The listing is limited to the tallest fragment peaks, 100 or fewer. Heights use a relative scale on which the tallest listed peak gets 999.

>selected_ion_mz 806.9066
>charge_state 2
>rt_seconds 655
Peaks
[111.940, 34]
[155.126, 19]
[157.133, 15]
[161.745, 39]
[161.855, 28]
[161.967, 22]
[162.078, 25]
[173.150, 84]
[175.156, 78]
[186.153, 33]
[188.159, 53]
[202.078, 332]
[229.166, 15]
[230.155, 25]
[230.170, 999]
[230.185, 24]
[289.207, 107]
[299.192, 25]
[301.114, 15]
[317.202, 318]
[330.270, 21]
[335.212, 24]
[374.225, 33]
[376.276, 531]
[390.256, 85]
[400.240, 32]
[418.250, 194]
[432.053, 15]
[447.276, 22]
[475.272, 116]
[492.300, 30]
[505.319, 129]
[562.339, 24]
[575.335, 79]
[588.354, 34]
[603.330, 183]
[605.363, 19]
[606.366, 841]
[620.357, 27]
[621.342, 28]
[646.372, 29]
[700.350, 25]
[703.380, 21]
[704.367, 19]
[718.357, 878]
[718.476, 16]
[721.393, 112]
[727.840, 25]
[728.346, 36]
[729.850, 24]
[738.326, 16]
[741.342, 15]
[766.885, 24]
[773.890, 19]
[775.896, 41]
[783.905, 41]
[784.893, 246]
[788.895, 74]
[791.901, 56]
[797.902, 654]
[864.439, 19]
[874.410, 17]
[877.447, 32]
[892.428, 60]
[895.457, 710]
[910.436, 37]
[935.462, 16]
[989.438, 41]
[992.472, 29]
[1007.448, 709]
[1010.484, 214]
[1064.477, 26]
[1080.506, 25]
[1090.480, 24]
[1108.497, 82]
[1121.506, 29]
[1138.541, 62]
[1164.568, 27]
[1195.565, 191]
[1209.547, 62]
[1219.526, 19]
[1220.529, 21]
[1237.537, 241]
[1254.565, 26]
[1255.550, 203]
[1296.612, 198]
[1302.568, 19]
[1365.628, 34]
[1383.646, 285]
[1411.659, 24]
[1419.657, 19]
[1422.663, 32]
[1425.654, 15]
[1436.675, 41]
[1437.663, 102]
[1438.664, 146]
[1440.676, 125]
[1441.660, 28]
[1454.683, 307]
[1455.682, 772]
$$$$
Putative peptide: [+229.1629]-STGQDSSDTEK[+229.1629]
Certainty: near certain, 99%
Elemental formula: C59[13C]8H111N15[15N]2O28 | Error: -0.4 ppm | Intensity explained: 67% | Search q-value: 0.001 | Source protein: DUF255 domain-containing protein (EG352_08850, A0AAD0YVI1) | Protein positions: 371-381 | Observed mass: 1611.799 Da | Residues whose order the peaks leave open: none
Peak identities: 230.17 cleaved tag, 289.21 a1, 301.11 GQD internal, 317.20 b1, 376.28 y1, 390.26 a2, 400.24 b2-H2O, 418.25 b2, 447.28 a3, 475.27 b3, 505.32 y2, 575.34 a4, 588.35 y3-H2O, 603.33 b4, 606.37 y3, 700.35 b5-H2O, 703.38 y4-H2O, 704.37 y4-NH3, 718.36 b5, 721.39 y4, 797.90 precursor-H2O(2+), 874.41 b7-H2O, 877.45 y6-H2O, 892.43 b7, 895.46 y6, 989.44 b8-H2O, 992.47 y7-H2O, 1007.45 b8, 1010.48 y7, 1080.51 a9, 1090.48 b9-H2O, 1108.50 b9, 1138.54 y8, 1195.57 y9, 1209.55 a10, 1219.53 b10-H2O, 1220.53 b10-H2O M+1, 1237.54 b10, 1296.61 y10

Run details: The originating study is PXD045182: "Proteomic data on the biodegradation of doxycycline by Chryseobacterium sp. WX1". This one is from Chryseobacterium sp. P567. Recorded for this sample: strain: WX1; material: cells; time: 24 h; medium: doxycycline degradation medium. Enzymatic digestion was performed using trypsin. The measurements used Orbitrap Exploris 480 as the mass spectrometer and HCD for fragmentation.